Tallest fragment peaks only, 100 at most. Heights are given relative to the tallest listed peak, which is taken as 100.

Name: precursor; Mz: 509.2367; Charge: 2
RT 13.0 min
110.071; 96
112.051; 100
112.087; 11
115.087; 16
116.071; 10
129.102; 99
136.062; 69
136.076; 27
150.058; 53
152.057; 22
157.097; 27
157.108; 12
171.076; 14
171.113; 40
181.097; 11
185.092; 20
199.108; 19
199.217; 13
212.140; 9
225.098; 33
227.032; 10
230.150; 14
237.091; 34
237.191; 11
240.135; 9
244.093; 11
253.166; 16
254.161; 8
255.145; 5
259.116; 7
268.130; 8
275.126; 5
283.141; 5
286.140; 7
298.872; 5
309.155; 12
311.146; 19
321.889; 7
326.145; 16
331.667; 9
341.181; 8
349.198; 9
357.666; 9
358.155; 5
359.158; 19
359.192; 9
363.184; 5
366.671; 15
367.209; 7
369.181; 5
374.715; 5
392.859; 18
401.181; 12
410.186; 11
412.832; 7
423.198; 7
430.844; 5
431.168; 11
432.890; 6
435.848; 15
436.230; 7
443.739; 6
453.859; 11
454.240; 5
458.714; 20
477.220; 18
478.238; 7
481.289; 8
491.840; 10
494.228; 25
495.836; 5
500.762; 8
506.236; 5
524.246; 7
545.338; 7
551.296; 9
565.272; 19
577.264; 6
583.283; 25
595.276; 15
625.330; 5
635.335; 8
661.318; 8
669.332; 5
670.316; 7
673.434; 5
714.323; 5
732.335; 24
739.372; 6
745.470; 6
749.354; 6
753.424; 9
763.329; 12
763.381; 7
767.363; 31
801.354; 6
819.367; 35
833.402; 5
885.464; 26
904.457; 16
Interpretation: TPSHTKESM
Confidence in the match: 99%
Monoisotopic mass: 1016.4597 Da; Share of listed intensity explained: 35%; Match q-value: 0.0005; From protein: Proliferation marker protein Ki-67 (MKI67, P46013); Organism: Homo sapiens; Precursor neutral mass: 1016.459 Da
Peak assignments:
110.071 imm H
150.058 y1
171.113 a2
181.097 b2-18
199.108 b2
237.091 y2
268.130 b3-18
286.140 b3
326.145 internal-SHT
341.181 internal-TKE-18
349.198 internal-HTK-18
357.666 y6-18(2+)
358.155 y6-17(2+)
359.192 internal-TKE
366.671 y6(2+)
367.209 internal-HTK
401.181 y7-18(2+)
410.186 y7(2+)
423.198 b4
454.240 internal-SHTK
458.714 y8(2+)
494.228 y4
506.236 b5-18
524.246 b5
551.296 internal-PSHTK
577.264 y5-18
595.276 y5
714.323 y6-18
732.335 y6
763.381 b7-18
801.354 y7-18
819.367 y7

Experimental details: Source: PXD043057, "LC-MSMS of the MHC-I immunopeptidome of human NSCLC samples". The sample was prepared from Homo sapiens. Sample conditions: material: lung tumor tissue; clinical group: non-small cell lung carcinoma; extract: MHC class I immunoprecipitation (W6/32), eluted peptides. Prep note: protease digestion skipped. Instrument | orbitrap.